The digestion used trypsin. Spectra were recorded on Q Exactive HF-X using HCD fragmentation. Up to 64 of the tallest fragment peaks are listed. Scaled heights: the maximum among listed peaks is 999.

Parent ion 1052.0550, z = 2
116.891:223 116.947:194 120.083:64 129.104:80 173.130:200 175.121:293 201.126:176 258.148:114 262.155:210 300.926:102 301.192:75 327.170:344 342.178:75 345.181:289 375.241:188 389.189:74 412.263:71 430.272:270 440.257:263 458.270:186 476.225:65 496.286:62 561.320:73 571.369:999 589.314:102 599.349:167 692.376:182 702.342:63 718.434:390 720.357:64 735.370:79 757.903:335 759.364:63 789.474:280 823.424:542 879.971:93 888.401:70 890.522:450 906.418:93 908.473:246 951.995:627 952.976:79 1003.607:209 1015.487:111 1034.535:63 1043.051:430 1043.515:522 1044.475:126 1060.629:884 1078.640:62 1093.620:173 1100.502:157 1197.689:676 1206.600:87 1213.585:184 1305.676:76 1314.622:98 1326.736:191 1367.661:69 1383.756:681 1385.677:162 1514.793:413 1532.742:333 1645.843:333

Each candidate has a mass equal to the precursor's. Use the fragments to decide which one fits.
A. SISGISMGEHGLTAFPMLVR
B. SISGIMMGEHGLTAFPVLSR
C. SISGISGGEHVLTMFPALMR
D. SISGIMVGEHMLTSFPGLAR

B
Match counts for b and y ions: 9 for A, 28 for B, 9 for C and 11 for D.

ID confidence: secure, 99%
Identified fragments:
120.083 → imm. F
173.130 → a2
175.121 → y1
201.126 → b2
258.148 → int. ISG
262.155 → y2
327.170 → b4-18
345.181 → b4
375.241 → y3
389.189 → int. SGIM
430.272 → a5
440.257 → b5-18
458.270 → b5
571.369 → y5
589.314 → b6
599.349 → y11^2
692.376 → y13^2
702.342 → b7-18
718.434 → y6
720.357 → b7
757.903 → y14^2
759.364 → b8-18
789.474 → y7
823.424 → y15^2
879.971 → y16^2
888.401 → b9-18
890.522 → y8
906.418 → b9
908.473 → y17^2
951.995 → y18^2
1003.607 → y9
1043.051 → precursor-18^2
1060.629 → y10
1100.502 → b11
1197.689 → y11
1213.585 → b12
1326.736 → y12
1367.661 → b14-18
1383.756 → y13
1385.677 → b14
1514.793 → y14
1532.742 → b15
1645.843 → y15